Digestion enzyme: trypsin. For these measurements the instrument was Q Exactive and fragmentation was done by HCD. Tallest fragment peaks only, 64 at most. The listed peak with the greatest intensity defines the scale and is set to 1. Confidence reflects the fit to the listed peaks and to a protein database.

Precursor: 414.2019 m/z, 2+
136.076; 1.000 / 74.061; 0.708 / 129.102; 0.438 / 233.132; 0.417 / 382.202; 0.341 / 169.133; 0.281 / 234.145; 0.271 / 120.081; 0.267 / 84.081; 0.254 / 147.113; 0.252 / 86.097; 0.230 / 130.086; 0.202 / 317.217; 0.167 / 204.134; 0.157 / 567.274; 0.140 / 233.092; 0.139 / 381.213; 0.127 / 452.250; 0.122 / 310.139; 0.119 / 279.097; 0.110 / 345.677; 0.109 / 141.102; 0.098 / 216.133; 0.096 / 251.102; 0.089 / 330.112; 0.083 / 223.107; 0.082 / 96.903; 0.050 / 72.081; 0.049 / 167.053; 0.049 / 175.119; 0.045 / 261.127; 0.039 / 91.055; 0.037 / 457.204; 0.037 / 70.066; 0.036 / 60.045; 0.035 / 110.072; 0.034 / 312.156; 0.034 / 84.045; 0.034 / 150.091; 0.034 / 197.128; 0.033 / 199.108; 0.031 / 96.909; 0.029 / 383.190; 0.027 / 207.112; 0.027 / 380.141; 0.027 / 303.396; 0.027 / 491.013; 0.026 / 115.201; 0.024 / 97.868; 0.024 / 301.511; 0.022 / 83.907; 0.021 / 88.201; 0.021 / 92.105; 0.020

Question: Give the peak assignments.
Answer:
147.113 y1 +K
204.134 y2 +G
317.217 y3 +L
279.097 b2 +YD
380.141 b3 +T
129.102 y1-H2O
130.086 y1-NH3
251.102 a2
74.061 imm. T
84.081 imm. K-NH3
86.097 imm. L/I
136.076 imm. Y

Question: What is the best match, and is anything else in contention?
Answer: YDTMLGK
P(correct): 90%

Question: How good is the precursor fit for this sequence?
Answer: Expected m/z 414.2020; deviation -0.3 ppm.

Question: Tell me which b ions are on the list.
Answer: b2 and b3.